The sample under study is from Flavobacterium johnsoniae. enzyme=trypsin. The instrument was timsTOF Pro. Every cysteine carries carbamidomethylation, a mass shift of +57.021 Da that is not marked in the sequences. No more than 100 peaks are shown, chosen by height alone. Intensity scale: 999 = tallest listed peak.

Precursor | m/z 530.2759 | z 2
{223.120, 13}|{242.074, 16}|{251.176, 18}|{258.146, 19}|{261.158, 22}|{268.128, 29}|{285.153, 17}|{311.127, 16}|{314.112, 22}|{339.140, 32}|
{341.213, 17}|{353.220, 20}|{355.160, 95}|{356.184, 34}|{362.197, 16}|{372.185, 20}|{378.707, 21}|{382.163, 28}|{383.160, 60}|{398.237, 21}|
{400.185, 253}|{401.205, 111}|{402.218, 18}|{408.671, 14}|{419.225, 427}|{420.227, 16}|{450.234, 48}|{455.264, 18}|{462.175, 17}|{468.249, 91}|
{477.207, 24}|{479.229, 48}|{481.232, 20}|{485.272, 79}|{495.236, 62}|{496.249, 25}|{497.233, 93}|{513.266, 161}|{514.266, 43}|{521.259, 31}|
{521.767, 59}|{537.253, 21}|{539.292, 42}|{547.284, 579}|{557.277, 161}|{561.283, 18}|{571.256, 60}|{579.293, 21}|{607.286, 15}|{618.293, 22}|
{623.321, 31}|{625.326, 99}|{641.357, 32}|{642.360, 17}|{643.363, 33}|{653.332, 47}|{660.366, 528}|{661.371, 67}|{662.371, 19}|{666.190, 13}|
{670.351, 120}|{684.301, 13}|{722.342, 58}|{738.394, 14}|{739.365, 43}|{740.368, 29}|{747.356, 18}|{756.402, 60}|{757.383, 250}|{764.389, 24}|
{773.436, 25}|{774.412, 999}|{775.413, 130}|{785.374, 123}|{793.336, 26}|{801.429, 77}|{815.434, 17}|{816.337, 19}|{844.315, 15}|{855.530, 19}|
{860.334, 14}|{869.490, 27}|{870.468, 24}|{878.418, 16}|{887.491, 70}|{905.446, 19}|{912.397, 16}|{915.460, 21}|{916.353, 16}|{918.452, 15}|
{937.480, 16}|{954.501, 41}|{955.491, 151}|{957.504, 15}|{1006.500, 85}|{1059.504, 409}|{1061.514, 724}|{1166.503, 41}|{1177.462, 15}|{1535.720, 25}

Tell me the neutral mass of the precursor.
1058.537 Da, calculated as (m/z − 1.00728) × 2.

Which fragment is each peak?
a3 258.146 | y2 261.158 | b3-H2O 268.128 | y3 362.197 | a4 372.185 | y7-H2O++ 378.707 | b4-NH3 383.160 | internal-GLNL 398.237 | b4 400.185 | y4 419.225 | y4 13C 420.227 | a5 485.272 | b5-NH3 496.249 | b5 513.266 | b5 13C 514.266 | precursor-NH3++ 521.767 | y5 547.284 | b6-H2O 623.321 | y6 660.366 | y6 13C 661.371 | y6 13C2 662.371 | y7-H2O 756.402 | y7-NH3 757.383 | y7 774.412 | y7 13C 775.413 | y8-H2O 869.490 | y8-NH3 870.468 | y8 887.491

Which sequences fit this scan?
DGLNLQGTNK - confident

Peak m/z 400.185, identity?
It is b4 at m/z 400.185: the first 4 residues (DGLN), charge 1+.

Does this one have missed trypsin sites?
No.